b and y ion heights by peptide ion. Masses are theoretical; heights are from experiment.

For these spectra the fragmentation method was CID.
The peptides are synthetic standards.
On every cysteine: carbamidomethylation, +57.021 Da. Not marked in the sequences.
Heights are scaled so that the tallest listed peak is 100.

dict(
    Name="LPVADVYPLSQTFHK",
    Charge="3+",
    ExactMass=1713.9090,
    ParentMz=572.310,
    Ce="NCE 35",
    mzs=[211.144, 216.124, 266.648, 284.172, 310.213, 374.193, 381.250, 431.240, 479.261, 496.277, 532.288, 560.793, 595.345, 610.327, 660.346, 667.841, 703.359, 747.378, 752.893, 758.408, 784.909, 801.420, 855.461, 860.462, 957.515, 968.545, 1055.577, 1120.579, 1219.647, 1284.683, 1334.674, 1431.752],
    intensities=[7, 1, 1, 2, 5, 6, 3, 4, 27, 9, 7, 31, 9, 8, 9, 21, 100, 21, 59, 29, 11, 30, 1, 4, 12, 4, 1, 2, 1, 1, 1, 1],
    assignment=["b2", "y3++", "y4++", "y2", "b3", "y6++", "b4", "y3", "y8++", "b5", "y4", "y9++", "b6", "y10++", "y5", "y11++", "y12++", "y6", "y13++", "b7", "b14++", "y14++", "b8", "y7", "y8", "b9", "b10", "y9", "y10", "b12", "y11", "b13"]
)

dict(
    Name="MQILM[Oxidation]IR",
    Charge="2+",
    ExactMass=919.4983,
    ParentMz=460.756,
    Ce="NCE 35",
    mzs=[175.119, 260.106, 288.203, 331.207, 373.190, 395.236, 435.238, 486.274, 548.323, 633.310, 661.407, 746.394, 789.465],
    intensities=[2, 51, 6, 1, 20, 6, 8, 3, 38, 3, 100, 3, 7],
    assignment=["y1", "b2", "y2", "y5++", "b3", "y6++", "y3", "b4", "y4", "b5", "y5", "b6", "y6"]
)

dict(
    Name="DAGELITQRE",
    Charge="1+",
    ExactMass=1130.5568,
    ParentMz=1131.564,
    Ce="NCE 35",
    mzs=[373.135, 432.220, 486.219, 533.268, 599.304, 646.352, 700.351, 759.436, 828.410, 888.479, 945.500, 984.511, 1016.537],
    intensities=[1, 1, 1, 1, 1, 1, 1, 19, 1, 1, 4, 9, 100],
    assignment=["b4", "y3", "b5", "y4", "b6", "y5", "b7", "y6", "b8", "y7", "y8", "b9", "y9"]
)

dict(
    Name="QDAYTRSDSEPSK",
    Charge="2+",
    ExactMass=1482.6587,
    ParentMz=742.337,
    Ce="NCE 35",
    mzs=[234.145, 244.093, 315.130, 331.198, 460.240, 469.204, 478.193, 503.744, 512.720, 547.272, 577.241, 579.241, 585.275, 620.794, 625.768, 662.299, 669.284, 678.307, 735.342, 749.331, 822.374, 905.432, 937.401, 1006.480, 1024.433, 1153.476, 1169.543, 1240.580, 1250.528, 1337.560, 1355.607],
    intensities=[4, 2, 3, 52, 3, 1, 1, 1, 1, 54, 1, 1, 3, 100, 2, 2, 7, 4, 7, 2, 2, 4, 58, 6, 4, 55, 2, 3, 1, 4, 3],
    assignment=["y2", "b2", "b3", "y3", "y4", "b8++", "b4", "y9++", "b9++", "y5", "b10++", "b5", "y10++", "y11++", "b11++", "y6", "b12++", "y12++", "b6", "y7", "b7", "y8", "b8", "y9", "b9", "b10", "y10", "y11", "b11", "b12", "y12"]
)

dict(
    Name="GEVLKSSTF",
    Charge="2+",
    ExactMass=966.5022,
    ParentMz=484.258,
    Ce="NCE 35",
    mzs=[166.086, 187.071, 264.163, 267.134, 286.140, 341.692, 351.195, 354.166, 391.226, 399.224, 401.719, 441.198, 455.748, 527.319, 569.293, 614.351, 682.377, 701.383, 781.445, 802.430],
    intensities=[21, 39, 1, 8, 48, 1, 1, 6, 44, 38, 9, 14, 3, 11, 66, 3, 100, 8, 82, 45],
    assignment=["y1", "b2", "b5++", "y2", "b3", "y6++", "b7++", "y3", "y7++", "b4", "b8++", "y4", "y8++", "b5", "y5", "b6", "y6", "b7", "y7", "b8"]
)

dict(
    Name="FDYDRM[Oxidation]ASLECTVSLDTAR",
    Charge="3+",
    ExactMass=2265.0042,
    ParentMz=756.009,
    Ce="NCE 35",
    mzs=[231.619, 246.156, 263.103, 288.161, 347.204, 381.211, 422.668, 426.166, 458.187, 462.231, 501.703, 511.750, 541.193, 558.245, 575.315, 576.272, 622.766, 632.814, 662.347, 676.330, 697.294, 702.782, 761.415, 785.366, 802.840, 844.329, 846.356, 862.463, 863.417, 902.898, 915.367, 920.930, 960.411, 1002.399, 1002.462, 1010.935, 1022.494, 1046.453, 1059.975, 1115.483, 1151.536, 1244.525, 1264.620, 1351.652, 1404.556, 1505.604, 1604.672],
    intensities=[1, 2, 1, 2, 7, 17, 1, 1, 1, 30, 5, 7, 3, 5, 31, 14, 22, 5, 100, 5, 1, 19, 8, 9, 31, 4, 18, 21, 11, 9, 6, 3, 8, 10, 10, 4, 14, 4, 4, 9, 8, 6, 1, 1, 1, 1, 1],
    assignment=["y4++", "y2", "b2", "y5++", "y3", "y7++", "b6++", "b3", "b7++", "y4", "b8++", "y9++", "b4", "b9++", "y5", "y10++", "b10++", "y11++", "y6", "y12++", "b5", "b11++", "y7", "y14++", "b13++", "b6", "b14++", "y8", "y15++", "b15++", "b7", "y16++", "b16++", "b8", "y17++", "b17++", "y9", "b18++", "y18++", "b9", "y10", "b10", "y11", "y12", "b11", "b12", "b13"]
)

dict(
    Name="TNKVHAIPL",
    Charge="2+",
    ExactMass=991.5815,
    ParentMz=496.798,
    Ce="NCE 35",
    mzs=[216.098, 222.134, 229.155, 325.205, 326.182, 342.239, 344.193, 382.724, 389.253, 413.276, 431.251, 443.261, 446.274, 550.335, 580.320, 649.403, 651.357, 764.441, 777.498, 861.494, 891.541],
    intensities=[1, 1, 78, 1, 1, 4, 1, 3, 1, 1, 7, 3, 1, 3, 4, 2, 4, 100, 3, 1, 1],
    assignment=["b2", "b4++", "y2", "y6++", "b6++", "y3", "b3", "b7++", "y7++", "y4", "b8++", "b4", "y8++", "y5", "b5", "y6", "b6", "b7", "y7", "b8", "y8"]
)

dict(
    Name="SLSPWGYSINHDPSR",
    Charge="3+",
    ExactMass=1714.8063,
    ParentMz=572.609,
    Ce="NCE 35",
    mzs=[175.119, 180.106, 201.123, 262.151, 288.155, 359.204, 363.170, 385.208, 419.712, 463.228, 474.231, 544.760, 573.270, 611.290, 628.309, 666.310, 679.312, 714.836, 725.333, 758.352, 771.355, 791.372, 814.894, 838.417, 925.449, 1088.512, 1145.533],
    intensities=[1, 1, 7, 1, 7, 2, 1, 1, 1, 2, 1, 4, 1, 1, 1, 4, 1, 37, 2, 100, 1, 1, 1, 1, 1, 1, 1],
    assignment=["y1", "y3++", "b2", "y2", "b3", "y3", "y6++", "b4", "y7++", "y8++", "y4", "y9++", "y10++", "y5", "b6", "y11++", "b12++", "y12++", "y6", "y13++", "b14++", "b7", "y14++", "y7", "y8", "y9", "y10"]
)

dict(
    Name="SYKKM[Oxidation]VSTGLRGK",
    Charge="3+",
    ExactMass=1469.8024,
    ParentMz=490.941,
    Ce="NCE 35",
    mzs=[147.113, 204.134, 237.163, 251.103, 254.150, 265.674, 316.198, 327.668, 359.714, 360.235, 377.202, 379.198, 409.248, 420.718, 471.242, 473.319, 482.766, 499.752, 507.293, 530.341, 546.813, 610.861, 631.389, 634.345, 654.328, 662.856, 692.392, 718.421, 753.396, 817.489, 840.428, 941.476, 964.524, 1092.619],
    intensities=[1, 2, 1, 18, 1, 5, 15, 4, 19, 19, 18, 4, 8, 26, 24, 64, 8, 3, 8, 75, 53, 100, 82, 7, 10, 7, 10, 38, 8, 6, 3, 1, 3, 1],
    assignment=["y1", "y2", "y4++", "b2", "b4++", "y5++", "y6++", "b5++", "y7++", "y3", "b6++", "b3", "y8++", "b7++", "b8++", "y4", "y9++", "b9++", "b4", "y5", "y10++", "y11++", "y6", "b11++", "b5", "b12++", "y12++", "y7", "b6", "y8", "b7", "b8", "y9", "y10"]
)

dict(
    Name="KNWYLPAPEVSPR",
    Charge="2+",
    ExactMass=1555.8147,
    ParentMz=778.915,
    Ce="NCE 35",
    mzs=[243.145, 272.172, 342.687, 359.204, 378.206, 401.716, 426.732, 429.224, 437.235, 458.272, 483.274, 550.282, 587.315, 592.288, 643.332, 684.367, 705.372, 714.867, 755.405, 802.425, 852.457, 873.462, 965.541, 970.515, 1099.557, 1128.605, 1198.625, 1285.658, 1314.684, 1382.710, 1428.727],
    intensities=[1, 1, 1, 1, 1, 1, 1, 2, 1, 4, 1, 1, 1, 4, 1, 8, 30, 1, 3, 1, 100, 4, 18, 1, 3, 13, 2, 1, 8, 1, 5],
    assignment=["b2", "y2", "y6++", "y3", "y7++", "b6++", "y8++", "b3", "b7++", "y4", "y9++", "b9++", "y5", "b4", "b11++", "y6", "b5", "y12++", "y7", "b6", "y8", "b7", "y9", "b8", "b9", "y10", "b10", "b11", "y11", "b12", "y12"]
)

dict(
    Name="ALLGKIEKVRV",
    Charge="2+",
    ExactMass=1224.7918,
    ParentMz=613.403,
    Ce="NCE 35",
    mzs=[185.128, 242.168, 274.187, 298.213, 315.700, 355.234, 372.242, 373.256, 427.279, 436.290, 464.801, 483.329, 501.351, 521.343, 554.864, 577.885, 596.413, 630.393, 725.456, 743.477, 853.551, 871.572, 928.594, 952.619, 1041.678, 1108.720, 1154.762],
    intensities=[4, 3, 10, 5, 1, 5, 2, 9, 2, 9, 32, 9, 28, 100, 46, 18, 30, 42, 14, 69, 3, 11, 33, 6, 13, 1, 1],
    assignment=["b2", "b5++", "y2", "b3", "y5++", "b4", "y6++", "y3", "b8++", "y7++", "y8++", "b5", "y4", "y9++", "b10++", "y10++", "b6", "y5", "b7", "y6", "b8", "y7", "y8", "b9", "y9", "b10", "y10"]
)

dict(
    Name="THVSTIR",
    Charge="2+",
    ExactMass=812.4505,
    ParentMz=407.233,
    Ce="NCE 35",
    mzs=[175.119, 213.111, 239.114, 288.179, 288.203, 320.177, 338.182, 356.709, 389.251, 425.214, 476.283, 526.262, 575.351, 639.346, 712.410],
    intensities=[5, 1, 64, 1, 1, 2, 28, 28, 15, 3, 42, 1, 100, 2, 1],
    assignment=["y1", "b4++", "b2", "y5++", "y2", "b6++", "b3", "y6++", "y3", "b4", "y4", "b5", "y5", "b6", "y6"]
)

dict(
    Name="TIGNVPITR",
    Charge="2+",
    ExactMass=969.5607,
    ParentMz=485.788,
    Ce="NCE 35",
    mzs=[215.139, 243.655, 272.160, 276.167, 293.190, 350.211, 378.722, 386.203, 389.251, 435.264, 485.272, 486.303, 582.325, 585.372, 695.409, 699.415, 756.436, 796.456, 869.520],
    intensities=[33, 1, 4, 3, 1, 1, 3, 7, 1, 5, 1, 2, 1, 13, 1, 8, 100, 1, 1],
    assignment=["b2", "y4++", "b3", "y2", "y5++", "y6++", "y7++", "b4", "y3", "y8++", "b5", "y4", "b6", "y5", "b7", "y6", "y7", "b8", "y8"]
)

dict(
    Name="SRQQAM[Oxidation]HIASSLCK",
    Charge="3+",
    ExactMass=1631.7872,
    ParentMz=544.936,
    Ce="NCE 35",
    mzs=[244.140, 250.632, 254.133, 286.151, 307.143, 333.168, 359.669, 372.199, 389.710, 420.228, 428.198, 458.239, 484.740, 500.258, 507.260, 520.259, 563.775, 567.276, 571.295, 594.292, 607.291, 663.833, 665.329, 695.334, 718.330, 743.848, 773.385, 778.413, 855.389, 915.472, 968.473, 1039.510, 1062.507, 1126.542, 1326.658],
    intensities=[1, 1, 1, 1, 6, 1, 1, 1, 1, 3, 53, 14, 62, 4, 6, 18, 4, 1, 5, 17, 4, 7, 100, 2, 14, 12, 1, 24, 12, 5, 1, 1, 1, 1, 1],
    assignment=["b2", "b4++", "y4++", "b5++", "y2", "y6++", "b6++", "b3", "y7++", "y3", "b7++", "y8++", "b8++", "b4", "y4", "b9++", "b10++", "y10++", "b5", "y5", "b11++", "b12++", "y6", "y12++", "b6", "b13++", "y13++", "y7", "b7", "y8", "b8", "b9", "y9", "b10", "b12"]
)